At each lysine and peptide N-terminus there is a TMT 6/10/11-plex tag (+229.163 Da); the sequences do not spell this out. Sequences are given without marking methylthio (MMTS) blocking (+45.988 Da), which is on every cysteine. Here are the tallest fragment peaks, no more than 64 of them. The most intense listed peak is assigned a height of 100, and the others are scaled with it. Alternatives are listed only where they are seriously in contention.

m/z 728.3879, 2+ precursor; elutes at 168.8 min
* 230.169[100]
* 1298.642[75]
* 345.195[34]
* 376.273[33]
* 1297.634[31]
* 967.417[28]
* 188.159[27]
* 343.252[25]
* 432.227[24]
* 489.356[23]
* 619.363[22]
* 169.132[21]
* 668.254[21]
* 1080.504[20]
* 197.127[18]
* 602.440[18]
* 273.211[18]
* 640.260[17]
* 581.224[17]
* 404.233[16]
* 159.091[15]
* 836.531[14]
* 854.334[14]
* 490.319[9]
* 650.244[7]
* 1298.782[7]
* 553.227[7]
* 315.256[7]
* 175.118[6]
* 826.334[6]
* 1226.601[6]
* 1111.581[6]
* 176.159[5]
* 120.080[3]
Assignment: DSCSWLLK (0.99)
Modifications: only the fixed ones
Chemical formula: C59[13C]8H108N12[15N]2O17S2
Share of listed intensity explained: 58%
Bonds covered: 7 of 7
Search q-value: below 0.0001
Precursor neutral mass: 1454.761 Da
Labelled peaks: 376.273 [y1] | 489.356 [y2] | 602.440 [y3] | 1111.581 [y7] | 345.195 [b1] | 432.227 [b2] | 581.224 [b3] | 668.254 [b4] | 854.334 [b5] | 967.417 [b6] | 1080.504 [b7] | 650.244 [b4-H2O] | 404.233 [a2] | 553.227 [a3] | 640.260 [a4] | 826.334 [a5] | 159.091 [imm(W)] | 230.169 [cleaved tag]

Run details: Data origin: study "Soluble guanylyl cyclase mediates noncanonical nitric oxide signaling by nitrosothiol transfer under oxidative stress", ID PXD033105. The study's record names Mus musculus and Rattus norvegicus. The peptides come from proteins digested with trypsin. Spectrometer: Q Exactive HF.